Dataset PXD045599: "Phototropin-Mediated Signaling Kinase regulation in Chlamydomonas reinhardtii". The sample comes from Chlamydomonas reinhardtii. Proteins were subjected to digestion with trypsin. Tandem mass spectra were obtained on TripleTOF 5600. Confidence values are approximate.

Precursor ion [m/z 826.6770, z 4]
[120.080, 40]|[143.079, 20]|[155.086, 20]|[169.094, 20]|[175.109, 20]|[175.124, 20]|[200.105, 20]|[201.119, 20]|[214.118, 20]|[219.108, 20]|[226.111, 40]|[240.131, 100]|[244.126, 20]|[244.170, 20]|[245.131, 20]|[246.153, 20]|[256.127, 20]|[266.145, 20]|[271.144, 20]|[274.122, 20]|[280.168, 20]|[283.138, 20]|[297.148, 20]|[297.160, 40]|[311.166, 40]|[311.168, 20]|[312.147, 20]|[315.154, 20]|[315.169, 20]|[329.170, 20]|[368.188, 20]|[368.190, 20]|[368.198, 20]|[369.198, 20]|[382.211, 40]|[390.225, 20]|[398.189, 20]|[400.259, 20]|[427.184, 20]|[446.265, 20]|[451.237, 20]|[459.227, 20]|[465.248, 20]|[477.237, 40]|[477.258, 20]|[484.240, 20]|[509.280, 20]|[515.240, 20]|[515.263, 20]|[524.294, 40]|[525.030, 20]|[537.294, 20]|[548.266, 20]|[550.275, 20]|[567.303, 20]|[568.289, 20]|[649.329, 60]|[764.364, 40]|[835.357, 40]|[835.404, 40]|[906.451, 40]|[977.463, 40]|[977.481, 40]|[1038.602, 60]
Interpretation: AAATATTSTATVATAAPAAAATAAAGAAAAAADTASGSAR
Estimated confidence: about even
Interpreted peaks:
143.079 b2
214.118 b3
246.153 y2
297.160 b4-18
311.168 internal AAPA
315.169 b4
368.190 b5-18
459.227 y5-18
477.237 y5
649.329 y7
764.364 y8
835.404 y9
977.463 y11